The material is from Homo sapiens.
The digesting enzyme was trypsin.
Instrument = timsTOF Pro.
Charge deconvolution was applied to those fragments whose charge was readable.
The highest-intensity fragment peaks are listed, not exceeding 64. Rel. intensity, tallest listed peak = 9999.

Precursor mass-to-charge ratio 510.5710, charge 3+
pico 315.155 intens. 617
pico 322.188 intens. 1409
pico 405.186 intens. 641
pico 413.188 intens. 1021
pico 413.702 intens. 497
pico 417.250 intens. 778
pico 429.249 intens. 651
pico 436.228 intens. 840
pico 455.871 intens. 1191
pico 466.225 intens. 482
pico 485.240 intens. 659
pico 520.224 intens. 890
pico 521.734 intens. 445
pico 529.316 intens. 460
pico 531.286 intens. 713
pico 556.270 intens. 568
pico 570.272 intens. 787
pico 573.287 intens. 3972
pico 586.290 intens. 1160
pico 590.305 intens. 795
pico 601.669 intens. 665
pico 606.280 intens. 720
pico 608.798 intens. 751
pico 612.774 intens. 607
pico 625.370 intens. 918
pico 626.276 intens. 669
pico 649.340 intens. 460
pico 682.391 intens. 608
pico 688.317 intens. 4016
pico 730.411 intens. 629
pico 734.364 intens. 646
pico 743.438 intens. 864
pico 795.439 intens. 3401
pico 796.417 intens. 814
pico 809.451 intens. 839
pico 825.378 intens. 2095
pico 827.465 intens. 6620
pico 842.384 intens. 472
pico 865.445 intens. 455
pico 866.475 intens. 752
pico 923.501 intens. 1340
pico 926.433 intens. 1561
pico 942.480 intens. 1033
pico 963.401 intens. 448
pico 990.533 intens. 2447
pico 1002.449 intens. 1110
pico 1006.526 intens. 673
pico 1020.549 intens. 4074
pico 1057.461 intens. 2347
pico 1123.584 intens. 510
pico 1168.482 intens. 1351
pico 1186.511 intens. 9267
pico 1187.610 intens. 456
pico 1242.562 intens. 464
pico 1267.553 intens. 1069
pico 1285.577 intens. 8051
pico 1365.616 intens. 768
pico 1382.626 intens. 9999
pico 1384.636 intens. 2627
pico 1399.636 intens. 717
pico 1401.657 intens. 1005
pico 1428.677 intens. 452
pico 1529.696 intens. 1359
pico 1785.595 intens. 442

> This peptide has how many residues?
12 residues long.

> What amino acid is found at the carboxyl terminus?
Arginine [R].

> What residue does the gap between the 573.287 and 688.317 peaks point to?
The separation is 115.030, consistent with asparagine (N) with deamidation at residue mass 115.027.

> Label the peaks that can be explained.
322.188: y_2
413.188: y_6^2+
436.228: y_3
520.224: y_8-18^2+
556.270: y_4-17
573.287: y_4
688.317: y_5
825.378: y_6
842.384: b_7
926.433: y_7
1057.461: y_8
1168.482: y_9-18
1186.511: y_9
1267.553: y_10-18
1285.577: y_10
1365.616: y_11-17
1382.626: y_11
1529.696: precursor

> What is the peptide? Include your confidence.
FPVEMTHN(deam)HNFR
Confidence: secure, 99%

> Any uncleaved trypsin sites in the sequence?
None were missed.

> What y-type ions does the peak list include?
y2, y3, y4, y5, y6, y7, y8, y9, y10 and y11.

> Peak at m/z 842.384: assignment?
m/z 842.384 is assigned as b_7, that is, the first 7 residues (FPVEMTH), charge 1+.

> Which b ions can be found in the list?
b7.